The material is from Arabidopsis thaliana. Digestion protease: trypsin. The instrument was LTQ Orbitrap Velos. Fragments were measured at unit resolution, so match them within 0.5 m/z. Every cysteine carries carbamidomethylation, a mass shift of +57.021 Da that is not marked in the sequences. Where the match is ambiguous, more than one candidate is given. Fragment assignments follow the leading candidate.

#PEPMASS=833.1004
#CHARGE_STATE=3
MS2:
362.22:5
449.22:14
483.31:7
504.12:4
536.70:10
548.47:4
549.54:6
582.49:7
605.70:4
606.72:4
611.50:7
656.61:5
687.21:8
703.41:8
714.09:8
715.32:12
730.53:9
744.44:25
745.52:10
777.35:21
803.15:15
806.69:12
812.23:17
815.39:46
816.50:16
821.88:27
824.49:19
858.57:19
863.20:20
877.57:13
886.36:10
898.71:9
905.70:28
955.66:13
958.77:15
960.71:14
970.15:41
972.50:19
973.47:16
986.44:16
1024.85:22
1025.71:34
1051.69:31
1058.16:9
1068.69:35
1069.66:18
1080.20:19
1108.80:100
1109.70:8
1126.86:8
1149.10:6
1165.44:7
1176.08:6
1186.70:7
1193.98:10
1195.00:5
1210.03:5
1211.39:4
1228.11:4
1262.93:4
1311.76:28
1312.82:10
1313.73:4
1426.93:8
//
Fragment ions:
1068.69: b10 or b20^2
1051.69: b10-NH3
1311.76: b12
821.88: y15^2
744.44: y7
858.57: y8
972.50: y9
958.77: y17^2
449.22: y4
877.57: b16^2
715.32: y13^2
745.52: y7 iso1
1312.82: b12 iso1
687.21: y12^2
714.09: b13^2
582.49: b6
1186.70: y11
483.31: b5
1176.08: b22^2
362.22: y3
656.61: b12^2
548.47: y5
Leading candidate: ALAQVVCNVLGWDVNNPVVSSQK
How sure: confident, 99%
Alternatives: -
Modified residues: only the fixed ones; Chemical formula: C109H177N31O34S; Error: -0.0 ppm; Cleavages seen: 14 of 22; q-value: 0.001; Neutral mass: 2496.279 Da; Residues the ladder does not order: A1-V5, C7-N8, V9-L10, P17-V18, S21-Q22